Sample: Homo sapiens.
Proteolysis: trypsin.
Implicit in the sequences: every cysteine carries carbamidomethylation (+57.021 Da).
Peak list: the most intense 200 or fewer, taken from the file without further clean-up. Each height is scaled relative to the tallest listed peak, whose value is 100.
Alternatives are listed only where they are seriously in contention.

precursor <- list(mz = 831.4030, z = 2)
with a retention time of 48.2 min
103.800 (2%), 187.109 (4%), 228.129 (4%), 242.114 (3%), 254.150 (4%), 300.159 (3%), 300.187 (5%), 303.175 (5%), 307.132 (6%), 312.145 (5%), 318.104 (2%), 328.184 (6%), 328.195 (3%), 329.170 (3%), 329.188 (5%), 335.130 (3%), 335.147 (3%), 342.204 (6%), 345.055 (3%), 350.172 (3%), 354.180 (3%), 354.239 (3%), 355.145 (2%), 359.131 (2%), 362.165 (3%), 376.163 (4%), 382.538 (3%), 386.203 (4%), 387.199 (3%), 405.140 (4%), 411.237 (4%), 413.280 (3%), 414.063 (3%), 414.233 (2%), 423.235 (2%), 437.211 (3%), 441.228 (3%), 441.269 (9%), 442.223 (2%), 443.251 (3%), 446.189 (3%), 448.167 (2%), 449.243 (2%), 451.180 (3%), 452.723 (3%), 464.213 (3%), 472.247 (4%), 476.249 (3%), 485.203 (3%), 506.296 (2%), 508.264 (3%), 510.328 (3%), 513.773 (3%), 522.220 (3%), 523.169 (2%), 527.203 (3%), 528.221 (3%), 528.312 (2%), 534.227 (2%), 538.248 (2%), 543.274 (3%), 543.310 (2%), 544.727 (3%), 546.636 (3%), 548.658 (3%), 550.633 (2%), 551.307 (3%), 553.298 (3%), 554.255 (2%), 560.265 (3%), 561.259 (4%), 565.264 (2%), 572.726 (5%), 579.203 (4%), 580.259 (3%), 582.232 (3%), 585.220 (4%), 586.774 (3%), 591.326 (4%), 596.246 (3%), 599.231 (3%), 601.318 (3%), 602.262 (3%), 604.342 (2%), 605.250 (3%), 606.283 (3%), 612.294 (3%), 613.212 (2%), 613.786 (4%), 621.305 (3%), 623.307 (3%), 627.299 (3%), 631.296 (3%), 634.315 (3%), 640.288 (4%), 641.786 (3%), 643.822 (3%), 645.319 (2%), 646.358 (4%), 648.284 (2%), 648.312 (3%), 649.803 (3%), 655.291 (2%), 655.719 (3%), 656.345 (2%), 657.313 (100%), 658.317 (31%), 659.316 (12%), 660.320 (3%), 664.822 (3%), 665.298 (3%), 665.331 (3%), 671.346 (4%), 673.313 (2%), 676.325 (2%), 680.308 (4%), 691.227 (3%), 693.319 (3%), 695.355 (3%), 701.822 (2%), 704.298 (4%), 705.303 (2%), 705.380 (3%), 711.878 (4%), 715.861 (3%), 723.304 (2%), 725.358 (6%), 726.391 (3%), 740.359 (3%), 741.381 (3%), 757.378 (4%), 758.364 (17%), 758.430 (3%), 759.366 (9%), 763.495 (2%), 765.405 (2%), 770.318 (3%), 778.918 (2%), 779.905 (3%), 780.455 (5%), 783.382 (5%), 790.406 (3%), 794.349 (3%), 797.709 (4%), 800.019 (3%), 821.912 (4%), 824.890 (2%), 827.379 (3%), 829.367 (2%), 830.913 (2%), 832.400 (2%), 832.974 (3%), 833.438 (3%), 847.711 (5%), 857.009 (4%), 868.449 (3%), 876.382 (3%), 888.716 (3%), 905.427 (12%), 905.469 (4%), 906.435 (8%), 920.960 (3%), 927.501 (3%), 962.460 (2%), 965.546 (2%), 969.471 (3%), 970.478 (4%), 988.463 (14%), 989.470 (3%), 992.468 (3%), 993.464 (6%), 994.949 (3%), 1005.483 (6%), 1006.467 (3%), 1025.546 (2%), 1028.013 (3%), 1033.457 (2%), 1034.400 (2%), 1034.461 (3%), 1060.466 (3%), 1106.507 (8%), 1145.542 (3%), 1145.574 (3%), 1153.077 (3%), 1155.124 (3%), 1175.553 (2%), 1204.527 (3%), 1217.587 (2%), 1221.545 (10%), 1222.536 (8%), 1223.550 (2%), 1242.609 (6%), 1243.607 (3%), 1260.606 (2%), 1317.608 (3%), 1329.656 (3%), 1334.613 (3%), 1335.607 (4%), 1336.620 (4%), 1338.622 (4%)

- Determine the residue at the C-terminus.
  R, that is, arginine.

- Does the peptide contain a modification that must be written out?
  Nope.

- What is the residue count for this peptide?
  14 residues in total.

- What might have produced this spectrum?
  DVLLDNSFTPPCQR
Estimated probability: 0.99
Other possibilities: none

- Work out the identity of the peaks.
  187.109 a2
300.187 a3
303.175 y2
328.184 b3
342.204 internal LLD
355.145 internal PPC
441.269 b4
446.189 y3-NH3
560.265 y4
602.262 y10-H2O^2
640.288 y5-NH3
657.313 y5
658.317 y5+i
659.316 y5+2i
660.320 y5+3i
740.359 b7-NH3
757.378 b7
758.364 y6
759.366 y6+i
905.427 y7
906.435 y7+i
988.463 b9-NH3
989.470 b9-NH3+i
992.468 y8
1005.483 b9
1106.507 y9
1204.527 y10-NH3
1221.545 y10
1317.608 y11-NH3
1334.613 y11
1335.607 y11+i
1336.620 y11+2i

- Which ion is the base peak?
  Ion y5 is the peak at m/z 657.313: the last 5 residues (PPCQR), charge 1+.

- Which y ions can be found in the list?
  y2, y4, y5, y6, y7, y8, y9, y10 and y11.

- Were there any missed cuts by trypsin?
  None present.

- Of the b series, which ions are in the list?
  b3, b4, b7 and b9.